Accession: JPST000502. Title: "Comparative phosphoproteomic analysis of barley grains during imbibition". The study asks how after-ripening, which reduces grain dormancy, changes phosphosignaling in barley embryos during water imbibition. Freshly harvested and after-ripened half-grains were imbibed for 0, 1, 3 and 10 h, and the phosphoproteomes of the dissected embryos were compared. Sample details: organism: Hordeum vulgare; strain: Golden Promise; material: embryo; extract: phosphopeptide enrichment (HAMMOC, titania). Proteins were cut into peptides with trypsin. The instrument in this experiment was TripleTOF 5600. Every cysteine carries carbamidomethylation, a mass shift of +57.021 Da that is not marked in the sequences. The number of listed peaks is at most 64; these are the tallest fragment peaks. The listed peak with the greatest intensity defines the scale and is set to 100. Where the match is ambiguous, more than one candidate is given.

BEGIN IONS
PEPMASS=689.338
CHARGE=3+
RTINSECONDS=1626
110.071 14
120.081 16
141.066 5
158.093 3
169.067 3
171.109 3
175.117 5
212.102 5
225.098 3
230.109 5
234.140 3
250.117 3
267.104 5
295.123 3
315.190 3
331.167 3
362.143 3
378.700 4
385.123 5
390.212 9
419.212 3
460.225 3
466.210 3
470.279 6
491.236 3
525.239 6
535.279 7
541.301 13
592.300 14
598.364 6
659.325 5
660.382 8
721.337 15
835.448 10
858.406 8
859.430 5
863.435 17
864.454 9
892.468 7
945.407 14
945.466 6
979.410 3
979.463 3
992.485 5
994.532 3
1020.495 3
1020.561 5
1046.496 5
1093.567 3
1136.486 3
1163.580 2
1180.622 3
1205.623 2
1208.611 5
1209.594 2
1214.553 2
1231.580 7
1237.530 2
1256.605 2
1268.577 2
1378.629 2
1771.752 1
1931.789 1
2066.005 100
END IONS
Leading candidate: RELAAFFGQTSHETTGGTR - confident
Modifications: none | Monoisotopic mass: 2064.9977 Da | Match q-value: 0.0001 | Order not fixed by the main ion series: R1-A4, T10-S11, G16-T18
Fragment annotation: [(110.071, "H immonium"), (120.081, "F immonium"), (158.093, "y1-NH3"), (175.117, "y1"), (390.212, "y4"), (470.279, "b4"), (541.301, "b5"), (592.300, "y6"), (721.337, "y7"), (835.448, "b7"), (858.406, "y8"), (892.468, "b8"), (1046.496, "y10"), (1208.611, "b11"), (1214.553, "y12-NH3"), (1231.580, "y12"), (1378.629, "y13"), (2066.005, "precursor")]